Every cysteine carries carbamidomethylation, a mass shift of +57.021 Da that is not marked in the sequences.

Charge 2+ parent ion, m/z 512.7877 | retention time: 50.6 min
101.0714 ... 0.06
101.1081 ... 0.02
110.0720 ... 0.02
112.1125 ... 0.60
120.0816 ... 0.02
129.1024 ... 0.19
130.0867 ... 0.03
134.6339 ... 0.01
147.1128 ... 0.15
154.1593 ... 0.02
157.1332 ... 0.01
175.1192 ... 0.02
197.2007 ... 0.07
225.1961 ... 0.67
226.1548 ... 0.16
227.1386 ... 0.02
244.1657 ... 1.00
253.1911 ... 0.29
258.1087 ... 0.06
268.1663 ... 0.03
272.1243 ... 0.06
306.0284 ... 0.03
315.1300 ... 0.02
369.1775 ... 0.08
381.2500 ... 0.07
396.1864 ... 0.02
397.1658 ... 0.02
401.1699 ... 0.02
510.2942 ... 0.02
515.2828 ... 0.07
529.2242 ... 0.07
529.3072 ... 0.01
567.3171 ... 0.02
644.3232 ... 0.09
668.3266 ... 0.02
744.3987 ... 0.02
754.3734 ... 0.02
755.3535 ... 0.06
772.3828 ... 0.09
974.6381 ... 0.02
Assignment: [+26.0157]-ILQEGVDPK (90%)
Theoretical neutral mass: 1023.5601 Da
From protein: Trifunctional enzyme subunit alpha, mitochondrial (HADHA, P40939)
Order taken from the database: I1-L2, V6-D7
Assignments:
101.0714 ... 0.06 <imm Q>
101.1081 ... 0.02 <imm K>
110.0720 ... 0.02 <n/a>
112.1125 ... 0.60 <a1>
120.0816 ... 0.02 <n/a>
129.1024 ... 0.19 <y1-18>
130.0867 ... 0.03 <y1-17>
134.6339 ... 0.01 <n/a>
147.1128 ... 0.15 <y1>
154.1593 ... 0.02 <n/a>
157.1332 ... 0.01 <n/a>
175.1192 ... 0.02 <n/a>
197.2007 ... 0.07 <n/a>
225.1961 ... 0.67 <a2>
226.1548 ... 0.16 <y2-18>
227.1386 ... 0.02 <y2-17>
244.1657 ... 1.00 <y2>
253.1911 ... 0.29 <b2>
258.1087 ... 0.06 <int QE>
268.1663 ... 0.03 <n/a>
272.1243 ... 0.06 <int GVD>
306.0284 ... 0.03 <n/a>
315.1300 ... 0.02 <int QEG>
369.1775 ... 0.08 <int GVDP>
381.2500 ... 0.07 <b3>
396.1864 ... 0.02 <n/a>
397.1658 ... 0.02 <n/a>
401.1699 ... 0.02 <int EGVD>
510.2942 ... 0.02 <b4>
515.2828 ... 0.07 <y5>
529.2242 ... 0.07 <n/a>
529.3072 ... 0.01 <n/a>
567.3171 ... 0.02 <b5>
644.3232 ... 0.09 <y6>
668.3266 ... 0.02 <n/a>
744.3987 ... 0.02 <n/a>
754.3734 ... 0.02 <y7-18>
755.3535 ... 0.06 <y7-17>
772.3828 ... 0.09 <y7>
974.6381 ... 0.02 <n/a>

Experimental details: The specimen is from Homo sapiens. The sample: run type: fraction series; material: kidney cortex biopsy, pooled; fraction: gel slice 10. Proteins were cut into peptides with trypsin. Tandem mass spectra were obtained on Q Exactive HF.